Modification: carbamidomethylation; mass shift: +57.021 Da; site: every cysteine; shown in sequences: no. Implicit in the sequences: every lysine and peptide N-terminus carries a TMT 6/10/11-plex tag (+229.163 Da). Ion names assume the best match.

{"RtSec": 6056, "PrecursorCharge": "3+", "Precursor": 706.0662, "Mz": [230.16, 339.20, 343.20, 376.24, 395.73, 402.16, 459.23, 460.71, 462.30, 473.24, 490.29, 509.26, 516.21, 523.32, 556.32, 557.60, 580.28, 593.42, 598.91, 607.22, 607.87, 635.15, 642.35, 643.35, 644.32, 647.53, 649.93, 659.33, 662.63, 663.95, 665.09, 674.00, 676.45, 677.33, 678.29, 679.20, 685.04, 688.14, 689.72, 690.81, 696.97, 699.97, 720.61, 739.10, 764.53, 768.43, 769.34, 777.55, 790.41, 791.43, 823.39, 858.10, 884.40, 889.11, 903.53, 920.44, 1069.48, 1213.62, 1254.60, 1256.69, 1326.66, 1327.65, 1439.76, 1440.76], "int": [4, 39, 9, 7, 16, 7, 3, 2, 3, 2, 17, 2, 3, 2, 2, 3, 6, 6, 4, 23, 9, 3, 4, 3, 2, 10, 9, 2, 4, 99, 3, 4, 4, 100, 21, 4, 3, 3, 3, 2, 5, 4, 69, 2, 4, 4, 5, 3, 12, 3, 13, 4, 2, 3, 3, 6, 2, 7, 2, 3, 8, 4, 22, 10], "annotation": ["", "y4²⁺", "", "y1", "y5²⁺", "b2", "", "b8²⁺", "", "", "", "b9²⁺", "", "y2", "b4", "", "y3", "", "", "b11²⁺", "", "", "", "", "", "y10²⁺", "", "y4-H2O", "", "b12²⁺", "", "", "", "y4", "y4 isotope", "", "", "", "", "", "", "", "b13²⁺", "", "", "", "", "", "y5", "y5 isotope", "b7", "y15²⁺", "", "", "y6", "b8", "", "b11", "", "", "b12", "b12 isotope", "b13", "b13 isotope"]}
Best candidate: GDPGPP[Oxidation]GPPPVILPGM[Oxidation]K
Assignment confidence: 0.60
Other possibilities: GDP[Oxidation]GPPGPPPVILPGM[Oxidation]K - 0.05; none of these - 0.35
Observed mass: 2115.177 Da

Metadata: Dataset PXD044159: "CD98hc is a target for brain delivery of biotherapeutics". The sample under study is from Homo sapiens. enzyme=trypsin. Instrument: Orbitrap Fusion (fragmentation by CID). The fragment scans are low resolution (about ±0.5 m/z).